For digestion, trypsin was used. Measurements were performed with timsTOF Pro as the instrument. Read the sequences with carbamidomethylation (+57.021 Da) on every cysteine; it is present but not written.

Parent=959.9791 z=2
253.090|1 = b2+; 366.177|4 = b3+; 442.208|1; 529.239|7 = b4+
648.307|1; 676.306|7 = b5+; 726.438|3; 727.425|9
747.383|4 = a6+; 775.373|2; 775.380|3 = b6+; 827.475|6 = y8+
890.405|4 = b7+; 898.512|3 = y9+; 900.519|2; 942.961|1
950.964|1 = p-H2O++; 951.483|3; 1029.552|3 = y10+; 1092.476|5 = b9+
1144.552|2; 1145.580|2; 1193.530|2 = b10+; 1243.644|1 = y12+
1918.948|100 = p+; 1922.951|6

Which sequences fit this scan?
DHLYFVDMATPAQAALR - confident

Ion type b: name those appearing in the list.
b2, b3, b4, b5, b6, b7, b9 and b10.

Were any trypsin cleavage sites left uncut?
It has none.

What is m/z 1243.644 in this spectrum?
At m/z 1243.644 the ion is y12+, which denotes the last 12 residues (VDMATPAQAALR), charge 1+.